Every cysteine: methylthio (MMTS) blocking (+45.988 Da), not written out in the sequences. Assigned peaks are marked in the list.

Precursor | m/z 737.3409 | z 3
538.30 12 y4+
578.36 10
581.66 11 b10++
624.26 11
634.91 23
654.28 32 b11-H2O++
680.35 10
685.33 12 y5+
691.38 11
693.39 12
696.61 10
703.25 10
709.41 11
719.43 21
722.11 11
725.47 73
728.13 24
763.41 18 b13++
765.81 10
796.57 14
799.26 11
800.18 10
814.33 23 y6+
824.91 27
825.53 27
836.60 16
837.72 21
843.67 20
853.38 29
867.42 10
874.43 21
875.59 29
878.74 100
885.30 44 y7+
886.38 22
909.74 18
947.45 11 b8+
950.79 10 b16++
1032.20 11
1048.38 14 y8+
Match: QLFEGGWENTYAEFVEYK
Estimated confidence: 0.90
Mods: none
Calculated mass: 2209.0004 Da
Intensity explained: 23%
Backbone bonds with an ion: 7 of 17
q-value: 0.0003
From protein: Troponin T (BEMITA_LOCUS5812, A0A9P0C9B1)
Neutral mass: 2209.001 Da
Order not shown by the fragments: Q1-E8, N9-T10, V15-E16, Y17-K18

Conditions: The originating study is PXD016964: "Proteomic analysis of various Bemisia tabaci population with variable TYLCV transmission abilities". The sample was prepared from Bemisia tabaci. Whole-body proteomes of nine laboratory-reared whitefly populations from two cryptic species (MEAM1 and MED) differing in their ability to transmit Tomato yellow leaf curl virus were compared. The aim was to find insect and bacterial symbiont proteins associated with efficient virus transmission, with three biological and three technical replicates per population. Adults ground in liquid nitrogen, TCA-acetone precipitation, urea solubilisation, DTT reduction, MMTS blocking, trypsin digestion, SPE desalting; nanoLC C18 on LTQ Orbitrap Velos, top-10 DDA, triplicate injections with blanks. Conditions of this sample: material: whole adult insects; medium: cotton seedlings. Proteins were subjected to digestion with trypsin. Instrument | LTQ Orbitrap Velos. Low-resolution MS/MS; allow 0.5 m/z on fragment masses.